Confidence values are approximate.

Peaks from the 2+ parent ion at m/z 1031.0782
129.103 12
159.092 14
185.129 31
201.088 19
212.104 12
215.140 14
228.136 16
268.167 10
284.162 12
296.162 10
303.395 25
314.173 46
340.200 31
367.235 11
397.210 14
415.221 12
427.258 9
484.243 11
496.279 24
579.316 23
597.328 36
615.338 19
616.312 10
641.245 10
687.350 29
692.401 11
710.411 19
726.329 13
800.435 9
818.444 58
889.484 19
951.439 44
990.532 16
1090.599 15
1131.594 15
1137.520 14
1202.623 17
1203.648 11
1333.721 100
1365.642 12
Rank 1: IAELTSLPFVTAPNKFEAL
Conf.: 90%
Molecular formula: C97H153N21O28
Calculated monoisotopic mass: 2060.1194 Da
Precursor mass error: +10.9 ppm
Matched intensity: 60%
Backbone bonds with an ion: 8 of 18
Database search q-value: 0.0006
Taxon: Drosophila melanogaster
Cleavage: one end was not made by the enzyme
What each peak is:
b(2)	185.129
int. AE	201.088
int. PN	212.104
int. LT	215.140
b(3)-H2O	296.162
b(3)	314.173
int. PNK	340.200
int. AELT	415.221
b(4)	427.258
b(6)-H2O	597.328
b(6)	615.338
int. PNKFE	616.312
int. PNKFEA	687.350
b(7)-H2O	710.411
y(7)-H2O	800.435
y(7)	818.444
y(8)	889.484
y(9)	990.532
y(12)	1333.721

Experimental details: Species: Drosophila melanogaster. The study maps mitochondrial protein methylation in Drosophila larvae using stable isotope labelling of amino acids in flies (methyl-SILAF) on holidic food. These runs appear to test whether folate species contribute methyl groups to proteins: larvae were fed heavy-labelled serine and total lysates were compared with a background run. The protease used was trypsin. Method used for fragmentation: HCD.